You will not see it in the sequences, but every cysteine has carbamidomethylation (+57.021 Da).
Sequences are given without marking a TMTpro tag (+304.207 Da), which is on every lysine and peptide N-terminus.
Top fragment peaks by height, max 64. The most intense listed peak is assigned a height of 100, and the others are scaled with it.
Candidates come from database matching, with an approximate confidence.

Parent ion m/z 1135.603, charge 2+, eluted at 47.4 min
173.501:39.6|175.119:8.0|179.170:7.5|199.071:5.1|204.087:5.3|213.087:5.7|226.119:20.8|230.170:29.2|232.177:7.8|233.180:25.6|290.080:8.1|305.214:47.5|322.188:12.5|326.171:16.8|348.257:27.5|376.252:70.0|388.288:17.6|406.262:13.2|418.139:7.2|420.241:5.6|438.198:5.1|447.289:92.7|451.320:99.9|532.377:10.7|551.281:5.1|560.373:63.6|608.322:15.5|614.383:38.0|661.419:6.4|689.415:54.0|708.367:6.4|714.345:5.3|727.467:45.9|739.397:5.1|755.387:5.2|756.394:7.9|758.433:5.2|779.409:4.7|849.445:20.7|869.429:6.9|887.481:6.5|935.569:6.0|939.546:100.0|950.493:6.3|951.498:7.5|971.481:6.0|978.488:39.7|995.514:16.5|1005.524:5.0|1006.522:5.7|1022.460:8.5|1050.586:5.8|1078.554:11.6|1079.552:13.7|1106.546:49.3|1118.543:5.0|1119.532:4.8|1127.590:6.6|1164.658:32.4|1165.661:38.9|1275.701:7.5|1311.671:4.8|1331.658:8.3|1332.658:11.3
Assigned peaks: 451.320 y1, 614.383 y2, 727.467 y3, 939.546 y5, 1164.658 y7, 376.252 b1, 447.289 b2, 560.373 b3, 689.415 b4, 849.445 b5, 978.488 b6, 1106.546 b7, 1331.658 b9, 1050.586 y6-NH3, 1275.701 y8-NH3, 348.257 a1, 532.377 a3, 661.419 a4, 950.493 a6, 1078.554 a7, 213.087 internal PD, 226.119 internal QP, 290.080 internal EC, 326.171 internal PDL, 418.139 internal CEQ, 438.198 internal PQPD, 551.281 internal PQPDL, 714.345 internal PQPDLY, 305.214 cleaved tag, 951.498 a6 iso1, 1079.552 a7 iso1, 1165.661 y7 iso1, 1332.658 b9 iso1
ID: AAIECEQPQPDLYK
P(correct): 99%
Close rivals: none
Modifications: only the fixed ones
Elemental formula: C88[13C]14H162N20[15N]4O31S
Calculated mass: 2269.1910 Da
Share of listed intensity explained: 76%
Backbone bonds with an ion: 11 of 13
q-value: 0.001

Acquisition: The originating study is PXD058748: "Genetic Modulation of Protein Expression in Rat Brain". The biological source of the sample is Rattus norvegicus. Sample details: material: whole brain. Digestion of the proteins employed trypsin. Acquisition: HCD on Orbitrap Fusion.